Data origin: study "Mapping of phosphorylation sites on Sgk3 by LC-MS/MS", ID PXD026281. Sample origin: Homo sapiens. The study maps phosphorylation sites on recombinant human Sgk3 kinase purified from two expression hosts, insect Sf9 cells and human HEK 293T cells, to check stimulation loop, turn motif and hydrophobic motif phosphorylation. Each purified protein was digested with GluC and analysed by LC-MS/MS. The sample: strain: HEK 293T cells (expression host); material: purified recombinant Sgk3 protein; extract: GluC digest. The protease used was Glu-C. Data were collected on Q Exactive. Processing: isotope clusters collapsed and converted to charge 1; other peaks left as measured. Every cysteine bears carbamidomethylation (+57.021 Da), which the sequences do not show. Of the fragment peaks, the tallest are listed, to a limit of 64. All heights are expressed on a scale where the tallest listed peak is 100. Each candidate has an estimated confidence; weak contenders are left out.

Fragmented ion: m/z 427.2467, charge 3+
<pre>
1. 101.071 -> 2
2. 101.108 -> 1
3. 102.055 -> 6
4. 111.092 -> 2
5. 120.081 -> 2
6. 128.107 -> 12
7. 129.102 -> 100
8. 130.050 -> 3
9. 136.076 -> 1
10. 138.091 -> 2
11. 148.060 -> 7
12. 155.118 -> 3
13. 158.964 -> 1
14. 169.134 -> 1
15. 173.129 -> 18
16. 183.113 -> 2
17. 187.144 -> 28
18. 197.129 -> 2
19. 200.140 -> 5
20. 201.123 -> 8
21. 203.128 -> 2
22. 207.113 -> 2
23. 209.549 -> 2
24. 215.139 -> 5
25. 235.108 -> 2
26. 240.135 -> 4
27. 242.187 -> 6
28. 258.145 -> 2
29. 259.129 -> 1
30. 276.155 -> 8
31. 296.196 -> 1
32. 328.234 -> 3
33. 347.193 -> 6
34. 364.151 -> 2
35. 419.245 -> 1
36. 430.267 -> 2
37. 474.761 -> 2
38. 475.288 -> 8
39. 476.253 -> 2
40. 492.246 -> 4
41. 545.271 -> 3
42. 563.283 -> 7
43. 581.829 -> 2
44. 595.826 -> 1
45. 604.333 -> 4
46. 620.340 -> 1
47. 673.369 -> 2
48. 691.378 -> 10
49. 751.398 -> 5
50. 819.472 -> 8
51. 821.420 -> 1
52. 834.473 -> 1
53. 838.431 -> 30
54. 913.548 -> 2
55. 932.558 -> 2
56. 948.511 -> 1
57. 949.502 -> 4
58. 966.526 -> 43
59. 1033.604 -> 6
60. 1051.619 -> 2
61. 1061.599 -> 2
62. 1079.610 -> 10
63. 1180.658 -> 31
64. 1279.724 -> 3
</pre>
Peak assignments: 148.060 y1; 276.155 y2; 347.193 y3; 475.288 y4; 604.333 y5; 751.398 y6; 838.431 y7; 966.526 y8; 1079.610 y9; 1180.658 y10; 201.123 b2; 130.050 y1-H2O; 258.145 y2-H2O; 259.129 y2-NH3; 948.511 y8-H2O; 949.502 y8-NH3; 474.761 y8-H2O++; 1061.599 y9-H2O; 581.829 y10-H2O++; 183.113 b2-H2O; 296.196 b3-H2O; 173.129 a2; 1279.724 precursor; 187.144 internal TL-CO; 197.129 internal TL-H2O; 200.140 internal KA; 207.113 internal SF-CO; 215.139 internal TL; 235.108 internal SF; 242.187 internal LK; 328.234 internal KAK; 364.151 internal SFE; 430.267 internal TLKS; 476.253 internal FEKA; 492.246 internal KSFE; 101.108 K immonium; 102.055 E immonium; 120.081 F immonium
Peptide matches: {"VTLKSFEKAKE": "99%"}
Modifications: none
Formula: C58H98N14O18
Cleavages seen: 10 of 10
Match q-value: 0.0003
Protein's organism: Homo sapiens